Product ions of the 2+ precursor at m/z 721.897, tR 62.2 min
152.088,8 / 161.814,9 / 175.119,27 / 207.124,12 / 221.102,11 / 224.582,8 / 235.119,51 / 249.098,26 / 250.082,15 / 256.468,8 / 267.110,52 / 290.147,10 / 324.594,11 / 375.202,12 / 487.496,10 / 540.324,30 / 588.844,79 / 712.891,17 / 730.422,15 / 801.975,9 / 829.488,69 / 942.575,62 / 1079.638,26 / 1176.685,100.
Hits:
* EHPHIVQNLLSR - 99%
Mods: none
Formula: C63H103N21O18
Calculated monoisotopic mass: 1441.7790 Da
Bond coverage: 6 of 11
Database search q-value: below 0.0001
Protein: Arylsulfatase B (Arsb, P50429)
Measured neutral mass: 1441.779 Da
Explained peaks:
- y1, 175.119
- internal HP-CO, 207.124
- internal HP, 235.119
- b2-H2O, 249.098
- b2, 267.110
- y9²⁺, 540.324
- y10²⁺, 588.844
- p-H2O²⁺, 712.891
- y6, 730.422
- y7, 829.488
- y8, 942.575
- y9, 1079.638
- y10, 1176.685

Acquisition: Species sampled: Mus musculus. The proteins were cleaved with trypsin. Mass spectrometer Orbitrap Exploris 480, fragmentation HCD.